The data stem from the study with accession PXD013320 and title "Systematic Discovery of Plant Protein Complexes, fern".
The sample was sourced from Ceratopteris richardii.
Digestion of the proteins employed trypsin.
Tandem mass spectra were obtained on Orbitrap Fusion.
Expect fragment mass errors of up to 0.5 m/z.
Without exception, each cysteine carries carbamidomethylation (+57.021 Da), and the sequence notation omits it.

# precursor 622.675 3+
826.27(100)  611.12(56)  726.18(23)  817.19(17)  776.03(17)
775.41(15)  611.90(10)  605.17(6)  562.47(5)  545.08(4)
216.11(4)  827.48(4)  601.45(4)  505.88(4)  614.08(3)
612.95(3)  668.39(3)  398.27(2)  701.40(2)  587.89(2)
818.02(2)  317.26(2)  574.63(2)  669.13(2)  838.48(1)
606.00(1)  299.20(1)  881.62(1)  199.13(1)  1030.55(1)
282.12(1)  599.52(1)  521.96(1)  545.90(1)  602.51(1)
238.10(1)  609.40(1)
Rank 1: SQTVDLVLTAHPTQSIR
Match confidence: near certain, 99%
Mods: none | Elemental formula: C80H136N24O27 | Calculated monoisotopic mass: 1865.0007 Da | Bond coverage: 6 of 16 | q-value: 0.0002 | From protein: phosphoenolpyruvate carboxylase (KP509_20G053500, A0A8T2SG43) | Position in protein: 175-191 | Species: Ceratopteris richardii | Neutral mass: 1865.003 Da | Stretches of unproven order: S1-Q2, L6-V7, L8-H11, P12-R17
Fragment ions:
826.27(100)[y15++]  611.12(56)[n/a]  726.18(23)[y13++]  817.19(17)[y15-H2O++]  776.03(17)[n/a]
775.41(15)[y14++]  611.90(10)[n/a]  605.17(6)[n/a]  562.47(5)[y10++]  545.08(4)[n/a]
216.11(4)[b2]  827.48(4)[n/a]  601.45(4)[n/a]  505.88(4)[n/a]  614.08(3)[n/a]
612.95(3)[n/a]  668.39(3)[y12++]  398.27(2)[b4-H2O]  701.40(2)[y6]  587.89(2)[n/a]
818.02(2)[n/a]  317.26(2)[n/a]  574.63(2)[n/a]  669.13(2)[n/a]  838.48(1)[n/a]
606.00(1)[n/a]  299.20(1)[n/a]  881.62(1)[n/a]  199.13(1)[n/a]  1030.55(1)[n/a]
282.12(1)[n/a]  599.52(1)[n/a]  521.96(1)[n/a]  545.90(1)[n/a]  602.51(1)[n/a]
238.10(1)[n/a]  609.40(1)[n/a]